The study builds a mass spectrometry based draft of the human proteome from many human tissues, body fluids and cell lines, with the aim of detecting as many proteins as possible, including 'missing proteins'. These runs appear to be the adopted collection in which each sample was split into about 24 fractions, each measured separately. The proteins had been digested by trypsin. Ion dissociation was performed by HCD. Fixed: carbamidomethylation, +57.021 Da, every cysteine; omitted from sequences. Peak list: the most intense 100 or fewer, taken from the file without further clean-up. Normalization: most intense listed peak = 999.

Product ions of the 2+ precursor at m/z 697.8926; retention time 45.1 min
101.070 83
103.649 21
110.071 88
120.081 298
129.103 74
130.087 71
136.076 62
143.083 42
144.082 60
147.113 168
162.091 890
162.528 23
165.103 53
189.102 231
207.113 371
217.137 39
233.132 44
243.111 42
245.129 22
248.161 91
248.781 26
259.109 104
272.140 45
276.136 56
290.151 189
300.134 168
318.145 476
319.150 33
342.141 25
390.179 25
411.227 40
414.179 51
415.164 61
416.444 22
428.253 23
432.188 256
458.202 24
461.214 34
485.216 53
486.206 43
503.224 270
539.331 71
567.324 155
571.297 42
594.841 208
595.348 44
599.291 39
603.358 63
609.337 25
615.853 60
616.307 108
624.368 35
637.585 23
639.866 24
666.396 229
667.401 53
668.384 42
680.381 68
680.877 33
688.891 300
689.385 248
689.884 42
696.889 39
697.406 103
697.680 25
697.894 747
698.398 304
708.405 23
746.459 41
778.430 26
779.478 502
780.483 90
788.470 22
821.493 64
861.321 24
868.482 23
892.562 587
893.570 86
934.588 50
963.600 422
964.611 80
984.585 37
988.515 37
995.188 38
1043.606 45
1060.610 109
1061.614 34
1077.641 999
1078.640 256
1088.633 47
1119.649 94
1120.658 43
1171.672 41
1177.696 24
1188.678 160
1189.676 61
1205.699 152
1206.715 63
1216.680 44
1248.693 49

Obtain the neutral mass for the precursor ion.
With 1.00728 as the proton mass, (m/z − 1.00728) × 2 = 1393.771 Da.

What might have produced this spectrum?
(+42.01)-FQNALLVRYTK
Conf.: 0.99

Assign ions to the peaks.
1077.641 = y9, 162.091 = a1, 697.894 = prec^2+, 892.562 = y7, 779.478 = y6, 318.145 = b2, 963.600 = y8, 698.398 = prec^2+ iso1, 688.891 = prec-H2O^2+, 120.081 = imm. F, 503.224 = b4, 432.188 = b3, 1078.640 = y9 iso1, 666.396 = y5, 594.841 = y10-NH3^2+, 290.151 = a2, 147.113 = y1, 300.134 = b2-H2O, 1188.678 = y10-NH3, 567.324 = y4, 1205.699 = y10, 1060.610 = y9-NH3, 616.307 = b5, 248.161 = y2, 780.483 = y6 iso1, 893.570 = y7 iso1, 101.070 = imm. Q, 964.611 = y8 iso1, 129.103 = y1-H2O, 539.331 = y9^2+, 130.087 = y1-NH3, 603.358 = y10^2+, 136.076 = imm. Y, 1189.676 = y10-NH3 iso1, 415.164 = b3-NH3, 485.216 = b4-H2O, 667.401 = y5 iso1, 414.179 = b3-H2O, 486.206 = b4-NH3, 243.111 = int QN, 411.227 = y3, 599.291 = b5-NH3, 1061.614 = y9-NH3 iso1, 319.150 = b2 iso1

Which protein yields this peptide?
Albumin (ALB, P02768), residues 427 to 437.